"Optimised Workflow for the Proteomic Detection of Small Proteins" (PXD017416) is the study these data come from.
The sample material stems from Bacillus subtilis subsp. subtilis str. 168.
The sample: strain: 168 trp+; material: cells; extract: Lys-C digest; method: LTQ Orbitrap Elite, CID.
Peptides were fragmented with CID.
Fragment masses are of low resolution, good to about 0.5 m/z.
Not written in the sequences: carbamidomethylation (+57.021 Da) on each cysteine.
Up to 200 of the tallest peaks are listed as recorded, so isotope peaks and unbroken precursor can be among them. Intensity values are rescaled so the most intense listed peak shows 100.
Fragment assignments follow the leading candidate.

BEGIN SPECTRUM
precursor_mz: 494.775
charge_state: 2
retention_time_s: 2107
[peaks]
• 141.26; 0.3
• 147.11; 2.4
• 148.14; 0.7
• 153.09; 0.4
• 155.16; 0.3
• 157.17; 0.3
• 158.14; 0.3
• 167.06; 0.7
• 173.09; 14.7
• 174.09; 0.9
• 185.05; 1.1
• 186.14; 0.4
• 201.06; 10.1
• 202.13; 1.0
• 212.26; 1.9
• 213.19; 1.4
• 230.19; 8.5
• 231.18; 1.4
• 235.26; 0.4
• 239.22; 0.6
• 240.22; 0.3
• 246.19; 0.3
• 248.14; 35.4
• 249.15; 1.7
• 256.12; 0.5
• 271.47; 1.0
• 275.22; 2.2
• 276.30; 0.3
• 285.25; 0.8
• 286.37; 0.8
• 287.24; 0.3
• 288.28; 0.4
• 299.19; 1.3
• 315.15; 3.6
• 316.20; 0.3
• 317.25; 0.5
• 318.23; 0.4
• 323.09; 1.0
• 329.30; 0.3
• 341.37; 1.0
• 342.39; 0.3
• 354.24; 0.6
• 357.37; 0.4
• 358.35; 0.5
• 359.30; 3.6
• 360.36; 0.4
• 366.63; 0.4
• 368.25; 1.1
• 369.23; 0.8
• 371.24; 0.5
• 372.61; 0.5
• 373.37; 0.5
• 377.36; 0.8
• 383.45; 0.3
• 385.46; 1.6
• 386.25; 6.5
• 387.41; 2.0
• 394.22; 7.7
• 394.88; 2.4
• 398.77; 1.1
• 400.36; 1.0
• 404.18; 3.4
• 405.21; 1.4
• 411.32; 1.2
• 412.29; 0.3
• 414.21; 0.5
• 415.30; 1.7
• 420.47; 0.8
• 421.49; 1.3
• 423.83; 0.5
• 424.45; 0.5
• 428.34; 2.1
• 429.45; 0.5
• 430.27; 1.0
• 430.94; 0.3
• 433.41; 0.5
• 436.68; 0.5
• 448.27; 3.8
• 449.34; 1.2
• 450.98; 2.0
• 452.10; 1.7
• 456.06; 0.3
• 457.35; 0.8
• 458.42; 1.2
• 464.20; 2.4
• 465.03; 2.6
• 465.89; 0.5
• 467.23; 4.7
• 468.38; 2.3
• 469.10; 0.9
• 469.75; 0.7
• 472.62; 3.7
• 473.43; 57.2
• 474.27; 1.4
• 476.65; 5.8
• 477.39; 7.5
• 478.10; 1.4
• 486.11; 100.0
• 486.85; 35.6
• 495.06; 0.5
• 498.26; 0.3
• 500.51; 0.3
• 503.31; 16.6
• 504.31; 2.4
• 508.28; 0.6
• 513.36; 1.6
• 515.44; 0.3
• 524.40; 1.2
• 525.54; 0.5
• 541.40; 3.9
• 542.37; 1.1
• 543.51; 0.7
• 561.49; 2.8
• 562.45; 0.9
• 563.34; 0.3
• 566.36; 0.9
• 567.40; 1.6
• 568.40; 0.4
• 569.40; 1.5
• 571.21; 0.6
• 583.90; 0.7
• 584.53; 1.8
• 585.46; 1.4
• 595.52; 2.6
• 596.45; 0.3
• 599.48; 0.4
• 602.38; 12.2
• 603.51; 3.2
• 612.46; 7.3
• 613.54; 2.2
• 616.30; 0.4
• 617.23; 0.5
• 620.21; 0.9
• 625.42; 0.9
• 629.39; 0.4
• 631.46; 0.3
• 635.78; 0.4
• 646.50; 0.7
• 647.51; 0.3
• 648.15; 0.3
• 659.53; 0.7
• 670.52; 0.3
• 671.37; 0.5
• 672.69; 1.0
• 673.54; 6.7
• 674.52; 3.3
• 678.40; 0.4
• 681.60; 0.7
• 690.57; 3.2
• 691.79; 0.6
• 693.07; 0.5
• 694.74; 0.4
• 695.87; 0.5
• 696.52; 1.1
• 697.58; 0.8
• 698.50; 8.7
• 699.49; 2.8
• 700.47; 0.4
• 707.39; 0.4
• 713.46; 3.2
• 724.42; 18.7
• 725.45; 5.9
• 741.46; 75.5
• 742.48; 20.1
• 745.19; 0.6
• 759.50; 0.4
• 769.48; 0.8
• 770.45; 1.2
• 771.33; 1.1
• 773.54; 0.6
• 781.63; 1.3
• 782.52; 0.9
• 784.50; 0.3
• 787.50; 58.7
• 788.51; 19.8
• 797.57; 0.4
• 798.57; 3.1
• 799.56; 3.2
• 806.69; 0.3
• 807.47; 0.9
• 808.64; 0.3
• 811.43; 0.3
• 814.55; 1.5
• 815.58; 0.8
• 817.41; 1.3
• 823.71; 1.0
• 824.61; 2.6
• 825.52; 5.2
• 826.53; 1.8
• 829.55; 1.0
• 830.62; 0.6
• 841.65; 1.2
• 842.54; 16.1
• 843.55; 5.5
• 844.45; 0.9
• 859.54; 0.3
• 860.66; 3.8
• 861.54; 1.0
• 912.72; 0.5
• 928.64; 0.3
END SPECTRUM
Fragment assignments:
147.11  y1
248.14  y2
448.27  y4
561.49  y5
690.57  y6
428.34  b3
541.40  b4
612.46  b5
741.46  b6
842.54  b7
230.19  y2-H2O
359.30  y3-H2O
595.52  b5-NH3
724.42  b6-NH3
824.61  b7-H2O
825.52  b7-NH3
713.46  a6
486.11  prec-H2O(2+)
360.36  y3-H2O+i
429.45  b3+i
449.34  y4+i
542.37  b4+i
562.45  y5+i
596.45  b5-NH3+i
613.54  b5+i
725.45  b6-NH3+i
742.48  b6+i
826.53  b7-NH3+i
843.55  b7+i
Match: (+43.01)-VREIAETK, probability 0.85
Matched intensity: 44%
Backbone bonds with an ion: 6 of 7
Measured neutral mass: 987.535 Da